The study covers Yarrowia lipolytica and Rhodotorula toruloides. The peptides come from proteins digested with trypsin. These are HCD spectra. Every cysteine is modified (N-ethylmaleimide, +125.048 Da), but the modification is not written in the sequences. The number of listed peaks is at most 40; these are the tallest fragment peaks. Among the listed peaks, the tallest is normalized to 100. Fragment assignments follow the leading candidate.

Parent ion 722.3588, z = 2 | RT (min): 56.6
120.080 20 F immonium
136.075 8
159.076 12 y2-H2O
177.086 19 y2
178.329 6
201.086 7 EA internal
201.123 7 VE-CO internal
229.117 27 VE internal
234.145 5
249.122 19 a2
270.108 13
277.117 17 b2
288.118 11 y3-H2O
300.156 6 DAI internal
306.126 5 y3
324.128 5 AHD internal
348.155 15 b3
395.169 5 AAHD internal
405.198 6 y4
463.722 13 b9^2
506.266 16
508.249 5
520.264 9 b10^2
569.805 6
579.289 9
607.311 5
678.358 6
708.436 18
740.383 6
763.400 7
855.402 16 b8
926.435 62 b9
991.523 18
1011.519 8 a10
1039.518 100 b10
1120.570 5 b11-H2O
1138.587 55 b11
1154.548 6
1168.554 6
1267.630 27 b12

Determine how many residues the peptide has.
14 residues in total.

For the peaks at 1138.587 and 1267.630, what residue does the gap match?
Measured gap 129.043 versus residue mass 129.043: a match to glutamate (E).

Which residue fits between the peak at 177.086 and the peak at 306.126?
Gap: 129.040 | Match: glutamate (E) | Residue mass: 129.043

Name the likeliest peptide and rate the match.
FEALAAHDAIVEAS
ID confidence: confident, 99%
Alternative assignments: none

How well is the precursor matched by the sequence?
The calculated m/z comes out at 722.3594, for an error of -0.8 ppm.